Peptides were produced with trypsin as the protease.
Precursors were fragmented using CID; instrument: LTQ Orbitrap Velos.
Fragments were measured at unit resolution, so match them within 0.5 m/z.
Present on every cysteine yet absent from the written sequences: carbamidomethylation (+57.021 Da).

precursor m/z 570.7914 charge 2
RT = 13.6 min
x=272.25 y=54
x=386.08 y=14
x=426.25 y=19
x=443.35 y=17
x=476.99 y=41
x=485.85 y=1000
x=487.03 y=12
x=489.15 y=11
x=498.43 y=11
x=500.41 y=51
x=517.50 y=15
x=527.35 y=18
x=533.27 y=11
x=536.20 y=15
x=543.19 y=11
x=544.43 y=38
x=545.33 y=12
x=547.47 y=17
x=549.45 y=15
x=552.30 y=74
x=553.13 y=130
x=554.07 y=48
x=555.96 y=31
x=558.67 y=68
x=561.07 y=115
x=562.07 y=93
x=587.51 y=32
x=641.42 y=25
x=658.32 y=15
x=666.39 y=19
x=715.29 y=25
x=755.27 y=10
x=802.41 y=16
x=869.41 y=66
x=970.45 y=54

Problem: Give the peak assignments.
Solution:
y2 +PR	272.25
y5 +GGN	500.41
y6 +S	587.51
y8 +GA	715.29
y11 +PAS	970.45
y11^2+	485.85
b11	869.41
y11-18^2+	476.99

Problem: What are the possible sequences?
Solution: AVPASGASGGNPR
Estimated confidence: 99%